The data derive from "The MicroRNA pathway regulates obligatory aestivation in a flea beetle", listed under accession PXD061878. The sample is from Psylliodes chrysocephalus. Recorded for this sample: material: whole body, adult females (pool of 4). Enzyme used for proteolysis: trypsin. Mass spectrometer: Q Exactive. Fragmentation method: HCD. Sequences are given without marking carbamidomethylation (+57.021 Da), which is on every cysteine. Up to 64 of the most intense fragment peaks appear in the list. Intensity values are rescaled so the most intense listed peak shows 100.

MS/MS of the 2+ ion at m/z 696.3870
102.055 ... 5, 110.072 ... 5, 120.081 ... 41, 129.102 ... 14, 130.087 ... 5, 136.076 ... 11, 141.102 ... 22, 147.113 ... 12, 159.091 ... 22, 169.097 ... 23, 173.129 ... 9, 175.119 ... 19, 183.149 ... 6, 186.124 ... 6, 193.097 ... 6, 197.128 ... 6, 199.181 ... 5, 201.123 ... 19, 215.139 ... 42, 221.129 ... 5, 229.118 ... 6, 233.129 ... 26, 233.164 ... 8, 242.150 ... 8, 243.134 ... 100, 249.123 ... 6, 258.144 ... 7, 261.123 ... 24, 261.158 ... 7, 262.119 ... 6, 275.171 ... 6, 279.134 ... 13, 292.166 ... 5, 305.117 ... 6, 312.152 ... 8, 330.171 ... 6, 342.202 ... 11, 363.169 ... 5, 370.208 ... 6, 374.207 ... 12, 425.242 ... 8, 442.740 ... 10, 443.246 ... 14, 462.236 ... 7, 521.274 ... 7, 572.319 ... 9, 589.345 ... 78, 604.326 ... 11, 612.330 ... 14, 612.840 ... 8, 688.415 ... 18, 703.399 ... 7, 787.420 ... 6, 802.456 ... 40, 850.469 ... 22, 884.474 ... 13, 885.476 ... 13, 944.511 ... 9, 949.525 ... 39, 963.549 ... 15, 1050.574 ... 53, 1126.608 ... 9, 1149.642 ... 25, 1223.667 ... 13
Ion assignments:
m/z 243.134: b2
m/z 589.345: y5
m/z 1050.574: y9
m/z 215.139: a2
m/z 120.081: imm(F)
m/z 802.456: y7
m/z 949.525: y8
m/z 1149.642: y10
m/z 201.123: int VT
m/z 175.119: y1
m/z 688.415: y6
m/z 443.246: b4
m/z 342.202: b3
m/z 173.129: int VT-CO
m/z 572.319: y5-NH3
m/z 425.242: b4-H2O
m/z 462.236: int VTFN
m/z 229.118: int EV
m/z 262.119: int FN
m/z 249.123: int TF
m/z 197.128: int VP
m/z 363.169: int TFN
m/z 102.055: imm(E)
m/z 221.129: int TF-CO
Potential peptides:
1) LEVTFNVPFAVR	99%
Mass error: -1.0 ppm; Intensity explained: 57%; From protein: Apolipoprotein D (PSYICH_LOCUS11303, A0A9P0CYY9); Taxon: Psylliodes chrysocephalus; Neutral mass: 1390.759 Da; Order not shown by the fragments: L1-E2, P8-V11